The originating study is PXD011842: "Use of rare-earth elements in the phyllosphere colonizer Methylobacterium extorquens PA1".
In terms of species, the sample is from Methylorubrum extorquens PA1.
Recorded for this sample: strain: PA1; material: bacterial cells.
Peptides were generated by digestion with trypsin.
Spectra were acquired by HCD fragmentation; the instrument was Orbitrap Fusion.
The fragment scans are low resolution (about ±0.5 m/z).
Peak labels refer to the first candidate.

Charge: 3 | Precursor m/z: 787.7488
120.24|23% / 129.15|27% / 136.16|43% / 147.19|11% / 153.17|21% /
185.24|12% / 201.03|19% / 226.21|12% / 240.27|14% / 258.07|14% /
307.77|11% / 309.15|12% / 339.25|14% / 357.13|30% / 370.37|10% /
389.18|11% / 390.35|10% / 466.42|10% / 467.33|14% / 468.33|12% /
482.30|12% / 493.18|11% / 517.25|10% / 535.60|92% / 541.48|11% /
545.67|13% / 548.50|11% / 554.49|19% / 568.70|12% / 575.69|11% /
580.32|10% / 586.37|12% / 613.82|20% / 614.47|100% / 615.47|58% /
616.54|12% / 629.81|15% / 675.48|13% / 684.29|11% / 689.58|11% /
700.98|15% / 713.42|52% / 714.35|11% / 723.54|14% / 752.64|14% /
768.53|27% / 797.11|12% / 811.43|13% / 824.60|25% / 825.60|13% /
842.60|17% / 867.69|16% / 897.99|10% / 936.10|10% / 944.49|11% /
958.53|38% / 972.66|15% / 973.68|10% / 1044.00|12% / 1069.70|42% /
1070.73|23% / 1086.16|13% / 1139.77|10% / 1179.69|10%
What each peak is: 120.24 immonium F, 129.15 b2++ or y1-H2O, 136.16 immonium Y, 147.19 y1, 240.27 b2-NH3, 307.77 y5++, 357.13 y6++, 370.37 b3, 389.18 y3, 466.42 b4-NH3, 517.25 y4, 535.60 y9++, 554.49 b9++, 614.47 y5, 713.42 y6, 714.35 y6 13C, 723.54 b6-NH3, 811.43 y14++, 944.49 b8, 972.66 y8, 973.68 y8 13C, 1044.00 b18++ or y18-H2O++, 1069.70 y9, 1070.73 y9 13C
Putative peptide: QKLIEQFGYANPMQVPQIEK, confident, 99%
PTMs: none
Share of listed intensity explained: 50%
Cleavages seen: 11 of 19
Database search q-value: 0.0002